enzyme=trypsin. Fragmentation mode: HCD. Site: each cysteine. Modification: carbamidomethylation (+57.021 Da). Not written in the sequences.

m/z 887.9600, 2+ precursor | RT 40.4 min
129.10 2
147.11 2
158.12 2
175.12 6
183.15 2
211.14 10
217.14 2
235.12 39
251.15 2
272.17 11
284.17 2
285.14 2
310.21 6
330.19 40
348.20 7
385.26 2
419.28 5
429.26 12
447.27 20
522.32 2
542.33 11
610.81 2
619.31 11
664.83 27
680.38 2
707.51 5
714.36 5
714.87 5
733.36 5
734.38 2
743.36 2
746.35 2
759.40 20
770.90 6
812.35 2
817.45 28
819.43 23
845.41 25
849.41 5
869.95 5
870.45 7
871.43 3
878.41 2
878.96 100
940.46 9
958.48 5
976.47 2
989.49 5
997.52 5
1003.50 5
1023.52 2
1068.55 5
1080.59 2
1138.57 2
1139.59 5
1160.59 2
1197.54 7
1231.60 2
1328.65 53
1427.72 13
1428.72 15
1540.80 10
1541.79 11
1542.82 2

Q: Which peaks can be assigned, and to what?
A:
ion	m/z
y1 +R	175.12
y2 +P	272.17
y3 +L	385.26
y4 +H	522.32
y6 +SA	680.38
y7 +H	817.45
y9 +GD	989.49
y11 +NQ	1231.60
y12 +P	1328.65
y12(2+)	664.83
y13 +V	1427.72
y13(2+)	714.36
y14 +L	1540.80
y14(2+)	770.90
y15(2+) +P	819.43
b2 +HP	235.12
b3 +L	348.20
b4 +V	447.27
b9	958.48
b3-H2O	330.19
b4-H2O	429.26
b9-H2O	940.46
b14-H2O(2+)	743.36
a4	419.28
parent-H2O(2+)	878.96
PL-CO internal	183.15
PL internal	211.14
HL internal	251.15
PLV internal	310.21
y13(2+) 13C	714.87
y13 13C	1428.72
y14 13C	1541.79

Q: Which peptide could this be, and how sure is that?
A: HPLVPNQGDHSAHLPR (0.99)

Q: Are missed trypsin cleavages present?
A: It has none.

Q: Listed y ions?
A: y1, y2, y3, y4, y6, y7, y9, y11, y12, y13, y14 and y15.

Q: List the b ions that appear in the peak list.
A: b2, b3, b4 and b9.